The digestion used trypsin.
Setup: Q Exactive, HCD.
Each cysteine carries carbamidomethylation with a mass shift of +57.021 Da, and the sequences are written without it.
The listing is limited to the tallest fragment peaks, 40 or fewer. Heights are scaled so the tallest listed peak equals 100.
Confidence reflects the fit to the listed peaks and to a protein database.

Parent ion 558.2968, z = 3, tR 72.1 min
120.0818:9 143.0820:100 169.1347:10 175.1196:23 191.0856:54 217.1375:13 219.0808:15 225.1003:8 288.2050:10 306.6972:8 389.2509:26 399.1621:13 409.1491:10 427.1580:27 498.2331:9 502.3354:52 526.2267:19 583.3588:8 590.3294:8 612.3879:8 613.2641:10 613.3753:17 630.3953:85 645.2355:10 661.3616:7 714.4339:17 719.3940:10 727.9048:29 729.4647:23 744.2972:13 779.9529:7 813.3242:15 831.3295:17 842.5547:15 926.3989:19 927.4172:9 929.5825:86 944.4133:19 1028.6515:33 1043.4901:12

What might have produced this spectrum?
SMDSSHVSLVQLTLR
P(correct): 99%

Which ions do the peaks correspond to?
m/z 175.12: y1
m/z 191.09: a2
m/z 219.08: b2
m/z 225.10: SH internal
m/z 288.21: y2
m/z 306.70: y5-H2O++
m/z 389.25: y3
m/z 427.16: DSSH internal
m/z 502.34: y4
m/z 583.36: y10++
m/z 612.39: y5-H2O
m/z 613.38: y5-NH3
m/z 630.40: y5
m/z 645.24: b6
m/z 719.39: y13-NH3++
m/z 727.90: y13++
m/z 729.46: y6
m/z 744.30: b7
m/z 813.32: b8-H2O
m/z 831.33: b8
m/z 842.55: y7
m/z 926.40: b9-H2O
m/z 929.58: y8
m/z 944.41: b9
m/z 1028.65: y9
m/z 1043.49: b10

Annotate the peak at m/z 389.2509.
The peak at m/z 389.2509 comes from y3, that is, the last 3 residues (TLR), charge 1+.

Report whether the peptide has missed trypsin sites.
The peptide contains none.

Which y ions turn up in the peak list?
y1, y2, y3, y4, y5, y6, y7, y8, y9, y10 and y13.